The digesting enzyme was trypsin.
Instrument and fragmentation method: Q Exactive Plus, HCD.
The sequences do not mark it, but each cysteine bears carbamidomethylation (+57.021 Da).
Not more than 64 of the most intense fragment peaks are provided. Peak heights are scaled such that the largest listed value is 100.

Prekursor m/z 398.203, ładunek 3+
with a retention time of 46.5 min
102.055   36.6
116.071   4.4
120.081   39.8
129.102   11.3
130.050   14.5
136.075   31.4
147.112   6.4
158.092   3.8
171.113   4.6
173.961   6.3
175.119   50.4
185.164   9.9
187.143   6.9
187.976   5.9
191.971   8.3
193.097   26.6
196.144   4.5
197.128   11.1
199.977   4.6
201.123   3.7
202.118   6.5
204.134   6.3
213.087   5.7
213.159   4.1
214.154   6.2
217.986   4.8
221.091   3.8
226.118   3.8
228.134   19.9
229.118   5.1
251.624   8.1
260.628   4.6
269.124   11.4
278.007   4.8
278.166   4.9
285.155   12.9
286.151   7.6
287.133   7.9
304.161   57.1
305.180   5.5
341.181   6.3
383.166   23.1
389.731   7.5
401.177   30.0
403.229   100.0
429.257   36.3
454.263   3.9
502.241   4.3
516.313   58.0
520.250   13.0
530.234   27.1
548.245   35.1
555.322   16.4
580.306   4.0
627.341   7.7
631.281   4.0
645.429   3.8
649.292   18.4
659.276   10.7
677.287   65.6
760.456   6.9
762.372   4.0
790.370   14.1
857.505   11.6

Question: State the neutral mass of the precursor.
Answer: (m/z − 1.00728) × 3 = 1191.587 Da.

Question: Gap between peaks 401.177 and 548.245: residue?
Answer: Gap of 147.068 observed, consistent with residue mass 147.068 for phenylalanine (F).

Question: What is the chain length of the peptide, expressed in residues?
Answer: Number of residues: 9.

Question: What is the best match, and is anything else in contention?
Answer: ERDFELVER (confidence 99%)

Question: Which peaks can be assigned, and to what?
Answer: y1 175.12; y2 304.16; y3 403.23; y3++ 202.12; y4 516.31; b2 286.15; b3 401.18; b4 548.25; b5 677.29; b6 790.37; y1-NH3 158.09; y2-NH3 287.13; y5-H2O 627.34; b2-NH3 269.12; b3-H2O 383.17; b4-H2O 530.23; b5-H2O 659.28; a1 102.06; a4 520.25; a5 649.29; a6 762.37; int LV-CO 185.16; int VE-CO 201.12; int LV 213.16; int VE 229.12; immonium F 120.08
Likely also present: IGYPDKIVTGK [z=3] - y1 147.11; b2 171.11; y2 204.13; y3 305.18; y6 645.43; y7 760.46; y8 857.51